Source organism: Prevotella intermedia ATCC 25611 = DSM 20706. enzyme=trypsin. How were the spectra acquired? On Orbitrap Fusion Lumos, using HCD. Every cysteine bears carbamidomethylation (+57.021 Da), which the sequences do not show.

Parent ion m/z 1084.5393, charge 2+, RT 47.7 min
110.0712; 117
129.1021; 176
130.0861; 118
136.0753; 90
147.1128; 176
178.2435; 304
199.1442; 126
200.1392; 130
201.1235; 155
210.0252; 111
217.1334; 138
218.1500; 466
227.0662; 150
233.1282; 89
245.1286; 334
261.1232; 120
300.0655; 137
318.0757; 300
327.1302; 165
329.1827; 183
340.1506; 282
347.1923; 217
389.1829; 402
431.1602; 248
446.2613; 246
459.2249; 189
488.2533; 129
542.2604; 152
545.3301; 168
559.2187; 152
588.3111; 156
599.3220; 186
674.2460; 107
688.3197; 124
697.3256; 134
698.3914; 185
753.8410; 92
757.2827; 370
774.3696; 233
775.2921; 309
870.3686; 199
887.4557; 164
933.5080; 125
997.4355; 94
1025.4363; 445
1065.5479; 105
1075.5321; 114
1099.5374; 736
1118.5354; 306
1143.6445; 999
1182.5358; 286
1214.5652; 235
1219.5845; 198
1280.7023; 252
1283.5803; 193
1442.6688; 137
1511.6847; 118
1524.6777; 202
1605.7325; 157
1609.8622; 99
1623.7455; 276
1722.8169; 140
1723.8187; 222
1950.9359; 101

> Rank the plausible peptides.
(+42.01)-DCIQDTLHPLGTMVVVEAK, fairly high, 90%

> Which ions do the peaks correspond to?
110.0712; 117 [immonium H]
129.1021; 176 [y1-H2O]
130.0861; 118 [y1-NH3]
136.0753; 90 [unknown]
147.1128; 176 [y1]
178.2435; 304 [unknown]
199.1442; 126 [int VV]
200.1392; 130 [y2-H2O]
201.1235; 155 [y2-NH3]
210.0252; 111 [unknown]
217.1334; 138 [unknown]
218.1500; 466 [y2]
227.0662; 150 [unknown]
233.1282; 89 [unknown]
245.1286; 334 [unknown]
261.1232; 120 [unknown]
300.0655; 137 [b2-H2O]
318.0757; 300 [b2]
327.1302; 165 [unknown]
329.1827; 183 [y3-H2O]
340.1506; 282 [unknown]
347.1923; 217 [y3]
389.1829; 402 [int GTMV]
431.1602; 248 [b3]
446.2613; 246 [y4]
459.2249; 189 [unknown]
488.2533; 129 [unknown]
542.2604; 152 [unknown]
545.3301; 168 [y5]
559.2187; 152 [b4]
588.3111; 156 [unknown]
599.3220; 186 [int PLGTMV]
674.2460; 107 [b5]
688.3197; 124 [b12-H2O²⁺]
697.3256; 134 [b12²⁺]
698.3914; 185 [unknown]
753.8410; 92 [b13-H2O²⁺]
757.2827; 370 [b6-H2O]
774.3696; 233 [unknown]
775.2921; 309 [b6]
870.3686; 199 [b7-H2O]
887.4557; 164 [unknown]
933.5080; 125 [y9]
997.4355; 94 [a8]
1025.4363; 445 [b8]
1065.5479; 105 [unknown]
1075.5321; 114 [precursor-H2O²⁺]
1099.5374; 736 [unknown]
1118.5354; 306 [unknown]
1143.6445; 999 [y11]
1182.5358; 286 [unknown]
1214.5652; 235 [unknown]
1219.5845; 198 [unknown]
1280.7023; 252 [y12]
1283.5803; 193 [unknown]
1442.6688; 137 [unknown]
1511.6847; 118 [unknown]
1524.6777; 202 [b13]
1605.7325; 157 [b14-H2O]
1609.8622; 99 [y15]
1623.7455; 276 [b14]
1722.8169; 140 [b15]
1723.8187; 222 [b15 13C]
1950.9359; 101 [b17]

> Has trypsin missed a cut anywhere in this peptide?
Zero missed sites.

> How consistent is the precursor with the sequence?
m/z calculated: 1084.5399. Resulting error: -0.6 ppm.